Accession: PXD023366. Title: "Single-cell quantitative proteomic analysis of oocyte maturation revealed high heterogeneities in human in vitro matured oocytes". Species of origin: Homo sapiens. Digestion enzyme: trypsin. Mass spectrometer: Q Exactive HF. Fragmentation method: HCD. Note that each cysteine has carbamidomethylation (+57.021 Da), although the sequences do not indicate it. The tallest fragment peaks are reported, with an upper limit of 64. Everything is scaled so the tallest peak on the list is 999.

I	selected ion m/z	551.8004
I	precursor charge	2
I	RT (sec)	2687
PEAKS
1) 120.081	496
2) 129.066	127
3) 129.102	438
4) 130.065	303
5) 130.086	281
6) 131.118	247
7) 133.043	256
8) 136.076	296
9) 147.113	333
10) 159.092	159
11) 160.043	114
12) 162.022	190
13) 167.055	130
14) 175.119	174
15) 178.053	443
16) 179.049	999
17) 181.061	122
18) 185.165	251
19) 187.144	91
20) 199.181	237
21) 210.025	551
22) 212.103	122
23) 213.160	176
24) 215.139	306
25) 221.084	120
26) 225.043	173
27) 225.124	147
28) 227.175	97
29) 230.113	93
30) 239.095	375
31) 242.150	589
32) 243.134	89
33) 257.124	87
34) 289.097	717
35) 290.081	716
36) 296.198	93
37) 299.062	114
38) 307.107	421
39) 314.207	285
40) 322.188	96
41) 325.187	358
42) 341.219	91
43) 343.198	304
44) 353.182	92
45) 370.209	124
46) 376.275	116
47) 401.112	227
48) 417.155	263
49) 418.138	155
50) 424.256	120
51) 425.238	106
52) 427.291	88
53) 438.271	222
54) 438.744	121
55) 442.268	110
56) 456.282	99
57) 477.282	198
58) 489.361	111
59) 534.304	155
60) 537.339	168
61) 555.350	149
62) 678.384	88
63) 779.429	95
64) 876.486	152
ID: LQTLVLQQC (99%)
Mods: only the fixed ones | Molecular formula: C47H83N13O15S | Theoretical neutral mass: 1101.5852 Da | Error: +0.9 ppm | Protein's organism: Homo sapiens | Specificity: one end was not made by the enzyme
Peak identities: 179.05: y1, 307.11: y2, 242.15: b2, 343.20: b3, 456.28: b4, 555.35: b5, 289.10: y2-H2O, 290.08: y2-NH3, 417.16: y3-H2O, 418.14: y3-NH3, 225.12: b2-NH3, 325.19: b3-H2O, 438.27: b4-H2O, 537.34: b5-H2O, 296.20: int(TLV-H2O), 314.21: int(TLV), 341.22: int(VLQ), 370.21: int(LQQ), 427.29: int(TLVL), 442.27: int(QTLV), 133.04: imm(C(cam))